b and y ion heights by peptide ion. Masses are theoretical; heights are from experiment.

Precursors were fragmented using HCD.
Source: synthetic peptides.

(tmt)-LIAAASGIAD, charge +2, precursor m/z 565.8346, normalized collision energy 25
-----
- mz=134.04 int=6 y(1)
- mz=205.08 int=29 y(2)
- mz=343.25 int=5 b(1)
- mz=456.34 int=2 b(2)
- mz=462.22 int=2 y(5)
- mz=527.38 int=3 b(3)
- mz=598.41 int=9 b(4)
- mz=669.45 int=14 b(5)
- mz=756.48 int=9 b(6)
- mz=813.50 int=100 b(7)
- mz=926.59 int=23 b(8)
-----

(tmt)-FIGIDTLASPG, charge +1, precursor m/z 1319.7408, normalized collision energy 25
-----
- mz=377.24 int=6 b(1)
- mz=490.32 int=13 b(2)
- mz=547.34 int=5 b(3)
- mz=660.43 int=15 b(4)
- mz=775.46 int=41 b(5)
- mz=876.50 int=21 b(6)
- mz=943.51 int=2 y(10)
- mz=989.59 int=43 b(7)
- mz=1060.62 int=64 b(8)
- mz=1147.66 int=100 b(9)
- mz=1244.71 int=1 b(10)
-----

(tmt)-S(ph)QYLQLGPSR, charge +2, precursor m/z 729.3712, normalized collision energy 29
-----
- mz=175.12 int=71 y(1)
- mz=262.15 int=6 y(2)
- mz=359.20 int=36 y(3)
- mz=397.17 int=83 b(1)
- mz=416.23 int=100 y(4)
- mz=525.23 int=6 b(2)
- mz=529.31 int=60 y(5)
- mz=657.37 int=77 y(6)
- mz=688.29 int=40 b(3)
- mz=770.45 int=43 y(7)
- mz=801.37 int=39 b(4)
- mz=929.43 int=45 b(5)
- mz=933.52 int=45 y(8)
- mz=1042.52 int=26 b(6)
- mz=1061.57 int=65 y(9)
- mz=1099.54 int=21 b(7)
-----

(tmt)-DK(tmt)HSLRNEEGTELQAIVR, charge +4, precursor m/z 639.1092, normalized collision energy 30
-----
- mz=175.12 int=61 y(1)
- mz=274.19 int=12 y(2)
- mz=345.20 int=23 b(1)
- mz=350.23 int=3 y(6)(2+)
- mz=351.73 int=10 b(2)(2+)
- mz=387.27 int=15 y(3)
- mz=399.25 int=5 b(6)(3+)
- mz=420.26 int=14 b(3)(2+)
- mz=437.26 int=5 b(7)(3+)
- mz=458.31 int=48 y(4)
- mz=463.78 int=6 b(4)(2+)
- mz=465.27 int=5 y(8)(2+)
- mz=480.28 int=22 b(8)(3+)
- mz=520.32 int=3 b(5)(2+)
- mz=523.29 int=28 b(9)(3+)
- mz=542.30 int=7 b(10)(3+)
- mz=558.31 int=3 y(10)(2+)
- mz=575.98 int=18 b(11)(3+)
- mz=586.37 int=55 y(5)
- mz=619.00 int=100 b(12)(3+)
- mz=655.39 int=4 b(7)(2+)
- mz=656.69 int=50 b(13)(3+)
- mz=723.06 int=31 b(15)(3+)
- mz=737.08 int=17 y(17)(3+)
- mz=793.77 int=14 b(17)(3+)
- mz=812.94 int=4 b(10)(2+)
- mz=828.49 int=12 y(7)
- mz=857.96 int=7 y(15)(2+)
- mz=926.49 int=5 y(16)(2+)
- mz=927.99 int=31 b(12)(2+)
- mz=984.53 int=10 b(13)(2+)
- mz=986.56 int=14 y(9)
- mz=1084.08 int=9 b(15)(2+)
- mz=1115.61 int=7 y(10)
-----

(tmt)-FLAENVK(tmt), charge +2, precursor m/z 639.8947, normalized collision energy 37
-----
- mz=376.28 int=69 y(1)
- mz=377.24 int=100 b(1)
- mz=475.34 int=30 y(2)
- mz=490.32 int=59 b(2)
- mz=561.36 int=45 b(3)
- mz=589.39 int=43 y(3)
- mz=690.40 int=40 b(4)
- mz=718.43 int=36 y(4)
- mz=789.47 int=55 y(5)
- mz=804.45 int=48 b(5)
- mz=902.55 int=42 y(6)
-----

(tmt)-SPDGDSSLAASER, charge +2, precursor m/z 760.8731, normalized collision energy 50
-----
- mz=175.12 int=100 y(1)
- mz=304.16 int=12 y(2)
- mz=317.20 int=55 b(1)
- mz=391.19 int=11 y(3)
- mz=462.23 int=11 y(4)
- mz=529.28 int=37 b(3)
- mz=533.27 int=10 y(5)
- mz=586.30 int=15 b(4)
- mz=646.35 int=5 y(6)
- mz=701.33 int=44 b(5)
- mz=733.38 int=5 y(7)
- mz=788.36 int=15 b(6)
- mz=820.42 int=25 y(8)
- mz=875.39 int=23 b(7)
- mz=988.48 int=2 b(8)
- mz=992.46 int=12 y(10)
- mz=1107.49 int=2 y(11)
-----

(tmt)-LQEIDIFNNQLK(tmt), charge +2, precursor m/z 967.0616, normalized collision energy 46
-----
- mz=343.25 int=81 b(1)
- mz=376.28 int=43 y(1)
- mz=471.31 int=67 b(2)
- mz=489.36 int=18 y(2)
- mz=600.36 int=68 b(3)
- mz=617.42 int=5 y(3)
- mz=713.44 int=14 b(4)
- mz=731.46 int=5 y(4)
- mz=828.47 int=100 b(5)
- mz=845.50 int=3 y(5)
- mz=941.55 int=10 b(6)
- mz=992.57 int=2 y(6)
- mz=1088.62 int=3 b(7)
- mz=1105.66 int=1 y(7)
- mz=1202.66 int=2 b(8)
-----

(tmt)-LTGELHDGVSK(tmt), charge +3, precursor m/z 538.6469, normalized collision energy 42
-----
- mz=343.25 int=14 b(1)
- mz=376.28 int=15 y(1)
- mz=436.25 int=6 y(6)(2+)
- mz=440.76 int=6 b(6)(2+)
- mz=444.30 int=7 b(2)
- mz=463.31 int=42 y(2)
- mz=498.27 int=15 b(7)(2+)
- mz=501.32 int=15 b(3)
- mz=526.78 int=7 b(8)(2+)
- mz=562.38 int=6 y(3)
- mz=619.40 int=39 y(4)
- mz=630.37 int=100 b(4)
- mz=734.42 int=31 y(5)
- mz=743.45 int=37 b(5)
- mz=871.48 int=3 y(6)
-----

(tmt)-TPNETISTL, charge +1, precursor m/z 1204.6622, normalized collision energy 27
-----
- mz=331.22 int=59 b(1)
- mz=542.31 int=12 b(3)
- mz=671.36 int=42 b(4)
- mz=772.40 int=53 b(5)
- mz=874.45 int=70 y(8)
- mz=885.49 int=100 b(6)
- mz=972.52 int=49 b(7)
- mz=1073.57 int=39 b(8)
-----

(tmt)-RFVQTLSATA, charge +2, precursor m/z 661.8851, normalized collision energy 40
-----
- mz=191.10 int=54 y(2)
- mz=386.27 int=10 b(1)
- mz=431.26 int=72 b(5)(2+)
- mz=487.80 int=50 b(6)(2+)
- mz=531.32 int=100 b(7)(2+)
- mz=566.84 int=27 b(8)(2+)
- mz=617.36 int=9 b(9)(2+)
- mz=632.41 int=8 b(3)
- mz=760.47 int=13 b(4)
- mz=861.51 int=19 b(5)
- mz=974.60 int=8 b(6)
- mz=1061.63 int=18 b(7)
- mz=1132.67 int=8 b(8)
-----

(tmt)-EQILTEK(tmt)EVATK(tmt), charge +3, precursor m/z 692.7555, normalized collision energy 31
-----
- mz=359.21 int=36 b(1)
- mz=376.28 int=31 y(1)
- mz=477.32 int=13 y(2)
- mz=487.27 int=15 b(2)
- mz=548.36 int=64 y(3)
- mz=567.37 int=88 y(6)(2+)
- mz=600.36 int=31 b(3)
- mz=647.43 int=51 y(4)
- mz=650.90 int=27 b(7)(2+)
- mz=682.41 int=73 y(8)(2+)
- mz=713.44 int=15 b(4)
- mz=715.42 int=89 b(8)(2+)
- mz=738.96 int=89 y(9)(2+)
- mz=764.95 int=100 b(9)(2+)
- mz=776.47 int=17 y(5)
- mz=795.50 int=34 y(10)(2+)
- mz=800.47 int=39 b(10)(2+)
- mz=851.00 int=43 b(11)(2+)
- mz=859.53 int=66 y(11)(2+)
- mz=943.53 int=31 b(6)
-----

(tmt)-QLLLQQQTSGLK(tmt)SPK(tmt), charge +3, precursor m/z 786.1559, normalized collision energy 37
-----
- mz=358.23 int=83 b(1)
- mz=376.28 int=30 y(1)
- mz=459.31 int=18 y(4)(2+)
- mz=471.31 int=81 b(2)
- mz=473.33 int=78 y(2)
- mz=515.85 int=8 y(5)(2+)
- mz=544.37 int=20 y(6)(2+)
- mz=560.36 int=48 y(3)
- mz=584.40 int=100 b(3)
- mz=587.88 int=23 y(7)(2+)
- mz=638.41 int=23 y(8)(2+)
- mz=697.48 int=65 b(4)
- mz=702.43 int=19 y(9)(2+)
- mz=766.46 int=25 y(10)(2+)
- mz=825.54 int=44 b(5)
- mz=830.49 int=23 y(11)(2+)
- mz=887.04 int=28 y(12)(2+)
- mz=899.05 int=22 b(12)(2+)
- mz=917.62 int=19 y(4)
- mz=942.57 int=14 b(13)(2+)
- mz=943.58 int=24 y(13)(2+)
- mz=953.60 int=21 b(6)
- mz=991.10 int=3 b(14)(2+)
- mz=1000.12 int=21 y(14)(2+)
- mz=1030.70 int=5 y(5)
- mz=1081.66 int=10 b(7)
- mz=1087.72 int=15 y(6)
- mz=1174.76 int=19 y(7)
- mz=1182.70 int=7 b(8)
- mz=1269.74 int=5 b(9)
- mz=1275.80 int=17 y(8)
- mz=1326.76 int=6 b(10)
- mz=1403.86 int=9 y(9)
- mz=1439.84 int=7 b(11)
- mz=1531.92 int=5 y(10)
- mz=1659.98 int=4 y(11)
-----

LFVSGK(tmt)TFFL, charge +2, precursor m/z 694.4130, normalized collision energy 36
-----
- mz=132.10 int=2 y(1)
- mz=261.16 int=100 b(2)
- mz=279.17 int=26 y(2)
- mz=360.23 int=7 b(3)
- mz=426.24 int=3 y(3)
- mz=447.26 int=3 b(4)
- mz=564.34 int=3 y(8)(2+)
- mz=628.87 int=1 b(9)(2+)
- mz=637.87 int=3 y(9)(2+)
- mz=861.54 int=8 b(6)
- mz=884.54 int=6 y(5)
- mz=941.57 int=46 y(6)
- mz=962.59 int=4 b(7)
- mz=1028.60 int=82 y(7)
- mz=1109.66 int=6 b(8)
- mz=1127.67 int=47 y(8)
- mz=1274.73 int=3 y(9)
-----

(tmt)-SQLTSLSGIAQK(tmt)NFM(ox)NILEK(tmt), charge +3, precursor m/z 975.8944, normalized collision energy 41
-----
- mz=317.20 int=51 b(1)
- mz=376.28 int=99 y(1)
- mz=445.26 int=100 b(2)
- mz=505.32 int=53 y(2)
- mz=558.34 int=63 b(3)
- mz=618.40 int=58 y(3)
- mz=659.39 int=47 b(4)
- mz=731.49 int=21 y(4)
- mz=746.42 int=48 b(5)
- mz=837.00 int=15 b(12)(2+)
- mz=845.53 int=29 y(5)
- mz=859.51 int=31 b(6)
- mz=894.03 int=25 b(13)(2+)
- mz=946.54 int=32 b(7)
- mz=967.56 int=13 b(14)(2+)
- mz=1003.56 int=38 b(8)
- mz=1116.65 int=24 b(9)
- mz=1187.68 int=14 b(10)
-----